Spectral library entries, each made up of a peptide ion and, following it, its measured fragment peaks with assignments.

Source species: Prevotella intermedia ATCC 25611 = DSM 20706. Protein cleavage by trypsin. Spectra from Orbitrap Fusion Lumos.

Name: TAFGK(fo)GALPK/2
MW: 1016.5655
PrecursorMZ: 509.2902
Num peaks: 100
84.044 3
84.080 10 imm. K-NH3
86.096 30 imm. L/I
101.071 12 GA-CO internal
102.055 2
110.071 12
112.075 4
116.070 2
120.080 92 imm. F
127.086 2
129.066 3 GA internal
129.102 29 y1-H2O
130.086 8 y1-NH3
136.042 3
136.075 25
141.102 2
145.097 100 a2
147.113 18 y1
155.118 2
157.097 4
171.113 2
173.092 56 b2
175.119 8
177.102 2 FG-CO internal
178.241 2
181.097 2
183.149 3 LP-CO internal
186.124 2 GK(fo)-CO internal
191.118 29 AF-CO internal
197.128 4
199.180 3
201.123 4
204.134 5
205.097 6 FG internal
211.144 2 LP internal
214.118 3 GK(fo) internal
215.139 4
218.150 2
219.113 13 AF internal
222.124 6
226.155 10 y2-H2O
229.170 5
233.093 2
242.150 5 GAL internal
244.165 61 y2
251.102 3
257.164 4
270.181 4
271.140 3 GK(fo)G internal
275.139 3
276.167 2
279.097 2
283.111 2
285.156 4 K(fo)GA internal
305.182 5
311.106 3
314.182 2
320.160 2 b3
342.177 9 GK(fo)GA internal
350.182 2
357.249 9 y3
361.186 8 FGK(fo) internal
374.239 5
375.166 2
382.143 3
389.217 4
423.247 27 y8 2+
427.266 7
428.286 3 y4
444.224 3
455.261 10
460.255 3
461.253 4
485.308 20 y5
488.252 2
489.246 12
491.262 2
496.241 3
500.284 2 precursor-H2O 2+
519.278 2
536.318 2
537.303 2
557.308 5
574.335 13
584.319 5
602.329 13
634.303 8
634.356 12
641.397 11 y6
643.320 2 b7-H2O
698.419 63 y7
706.370 4
737.383 3
747.388 6
777.410 2
797.385 8
845.487 55 y8
852.406 2
853.413 3
916.523 4 y9
Conf.: 0.90

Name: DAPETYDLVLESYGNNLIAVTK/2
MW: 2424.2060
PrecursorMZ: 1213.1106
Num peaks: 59
117.142 7
129.102 17 y1-H2O
129.438 7
131.639 7
136.076 8 imm. Y
144.531 7
147.113 17 y1
193.959 9
199.107 18
200.297 10
205.750 9
208.964 9
213.160 11
226.118 15
227.103 57
228.134 10
229.120 14
244.129 12
248.161 43 y2
284.124 25 b3
296.003 10
300.156 11
310.140 65 PET-H2O internal
328.151 59 PET internal
347.229 26 y3
349.659 10
380.146 16 TYD internal
418.267 66 y4
442.266 15
473.205 11
478.192 15
493.229 18 TYDL internal
496.204 17 b5-H2O
531.352 29 y5
542.225 14
545.242 14
588.232 32
606.242 100 PETYD internal
614.821 12
631.281 13
691.335 21
701.313 16
719.326 30 PETYDL internal
725.280 11
778.335 15
800.381 17
846.399 17
929.541 30 y9
1004.454 18 b9
1092.608 20 y10
1179.637 48 y11
1215.461 11
1253.063 13
1291.660 14 y12-NH3
1308.676 17 y12
1309.685 20 y12 iso1
1421.761 46 y13
1520.827 15 y14
1521.834 18 y14 iso1
Conf.: 0.99

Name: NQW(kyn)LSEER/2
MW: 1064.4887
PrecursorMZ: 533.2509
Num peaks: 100
84.045 3 imm. E-H2O
84.081 4
86.097 6 imm. L/I
87.056 19 a1
88.040 8
98.024 2
101.071 2 imm. Q
110.072 5
112.087 2 imm. R-NH3
115.051 9
120.081 3
125.072 2
128.083 2
129.066 3
129.103 30
130.087 2
132.071 4
132.077 62
136.077 6
146.061 9
147.114 4
153.103 3
158.093 3 y1-NH3
163.088 8
174.056 15
175.120 25 y1
181.062 3
184.073 7
198.089 5
208.073 2
209.057 16
210.125 2
215.115 5 a2
217.083 3 SE internal
222.125 2
225.100 12 b2-H2O
226.070 3
226.084 44 b2-NH3
233.130 7
240.136 7
241.136 4
242.126 3
243.095 2
243.111 39 b2
250.121 3
256.146 4
260.138 4
261.125 5
269.129 6
274.190 3
276.173 2
284.142 2
287.138 6 y2-NH3
301.132 3
302.116 4
304.164 34 y2
357.122 3
371.138 3
388.165 8
394.686 2
398.149 10
399.133 8
415.198 4 y3-H2O
416.160 8 b3-NH3
433.184 6 b3
433.208 11 y3
452.242 2
457.292 3
467.229 15 y7-H2O 2+
469.208 4
486.219 4
494.732 2
502.232 4 y4-H2O
503.215 4 y4-NH3
515.738 9
520.171 2
520.241 90 y4
524.284 2
574.299 2
590.323 2
615.315 5 y5-H2O
616.306 2
622.321 2
633.326 86 y5
638.849 2
643.310 3
648.380 2
659.378 3
670.853 4
677.379 5
688.333 4
787.475 2
788.364 2
805.390 5 y6-H2O
806.376 30 y6-NH3
823.402 100 y6
886.400 2
934.435 9 y7-NH3
951.461 3 y7
961.446 11
Conf.: 0.90